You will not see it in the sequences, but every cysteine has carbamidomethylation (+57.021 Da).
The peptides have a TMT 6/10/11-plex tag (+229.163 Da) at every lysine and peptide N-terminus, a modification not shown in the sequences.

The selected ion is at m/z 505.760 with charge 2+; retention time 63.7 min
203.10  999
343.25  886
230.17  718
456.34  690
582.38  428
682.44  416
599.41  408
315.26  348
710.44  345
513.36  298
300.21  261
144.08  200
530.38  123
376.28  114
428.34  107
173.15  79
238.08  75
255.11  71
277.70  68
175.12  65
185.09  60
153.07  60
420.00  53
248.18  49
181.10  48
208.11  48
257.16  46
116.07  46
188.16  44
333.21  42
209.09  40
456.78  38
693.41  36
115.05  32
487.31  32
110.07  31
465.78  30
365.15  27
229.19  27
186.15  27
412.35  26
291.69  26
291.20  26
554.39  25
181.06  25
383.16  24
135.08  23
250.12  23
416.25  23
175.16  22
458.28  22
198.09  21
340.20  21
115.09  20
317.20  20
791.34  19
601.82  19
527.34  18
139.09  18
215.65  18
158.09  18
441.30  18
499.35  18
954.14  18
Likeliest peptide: LLGS[Phospho]QPS, 0.99
Modifications: phosphorylation on S4
Calculated mass: 1009.5048 Da
Intensity explained: 61%
Precursor neutral mass: 1009.505 Da
Stretches of unproven order: S4-Q5, P6-S7
Ions assigned:
- 185.09: y2-18
- 203.10: y2
- 230.17: intact tag
- 315.26: a1
- 343.25: b1
- 428.34: a2
- 456.34: b2
- 456.78: p-98^2
- 513.36: b3
- 582.38: b4-98
- 710.44: b5-98

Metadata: Organism of origin: Homo sapiens. The sample: strain: HuCCT1; material: biliary tract cancer cells; extract: IMAC phosphopeptide enrichment. Proteins were proteolysed with trypsin. MS instrument: Q Exactive.